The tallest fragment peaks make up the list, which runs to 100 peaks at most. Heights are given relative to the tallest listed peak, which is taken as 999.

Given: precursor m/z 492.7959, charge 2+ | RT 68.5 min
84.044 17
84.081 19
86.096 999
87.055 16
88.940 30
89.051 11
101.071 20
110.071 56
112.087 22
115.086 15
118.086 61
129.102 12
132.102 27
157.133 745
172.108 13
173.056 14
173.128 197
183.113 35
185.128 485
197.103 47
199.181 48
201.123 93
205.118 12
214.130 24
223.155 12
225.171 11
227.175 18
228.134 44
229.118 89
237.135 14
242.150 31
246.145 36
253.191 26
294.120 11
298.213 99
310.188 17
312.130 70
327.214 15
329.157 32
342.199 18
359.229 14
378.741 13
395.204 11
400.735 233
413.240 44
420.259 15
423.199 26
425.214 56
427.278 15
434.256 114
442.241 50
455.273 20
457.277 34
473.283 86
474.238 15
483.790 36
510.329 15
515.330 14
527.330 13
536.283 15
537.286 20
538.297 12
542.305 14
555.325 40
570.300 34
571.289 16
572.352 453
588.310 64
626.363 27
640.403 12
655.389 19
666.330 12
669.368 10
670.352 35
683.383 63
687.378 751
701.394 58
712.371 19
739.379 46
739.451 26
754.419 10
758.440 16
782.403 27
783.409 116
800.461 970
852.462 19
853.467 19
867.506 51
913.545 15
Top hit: ALLDGRLQV
Probability: 0.99
Modified residues: none
Chemical formula: C43H77N13O13
Calculated mass: 983.5764 Da
Precursor error: +0.9 ppm
Intensity explained: 78%
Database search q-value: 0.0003
From protein: Fatty acid synthase (FASN, P49327)
Protein positions: 368-376
Neutral mass: 983.577 Da
Order taken from the database: none
Peaks accounted for: 84.044 (Q-NH3 immonium), 86.096 (L/I immonium), 101.071 (Q immonium), 112.087 (R-NH3 immonium), 118.086 (y1), 157.133 (a2), 173.056 (internal DG), 185.128 (b2), 199.181 (internal LL-CO), 214.130 (internal GR), 227.175 (internal LL), 228.134 (y2-H2O), 229.118 (y2-NH3), 242.150 (internal LQ), 246.145 (y2), 298.213 (b3), 327.214 (internal GRL), 329.157 (internal DGR), 342.199 (y3-NH3), 359.229 (y3), 400.735 (y7++), 413.240 (b4), 434.256 (b8++), 442.241 (internal LDGR), 455.273 (internal GRLQ), 457.277 (y8++), 483.790 (prec-H2O++), 515.330 (y4), 555.325 (y5-NH3), 572.352 (y5), 626.363 (b6), 669.368 (y6-H2O), 670.352 (y6-NH3), 687.378 (y6), 739.451 (b7), 800.461 (y7), 867.506 (b8), 913.545 (y8)

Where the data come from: Species: Homo sapiens. Sample details: run type: fraction series; strain: SK-N-MC expressing HLA-A*02:01; material: cells; health: Ewing sarcoma; treatment: interferon gamma; dose: 100 IU/mL; time: 24 h; extract: HLA class I peptides (bb7.2 immunoprecipitation); fraction: 2. Undigested sample; no protease applied. Note that the data were acquired on Orbitrap Fusion with HCD fragmentation.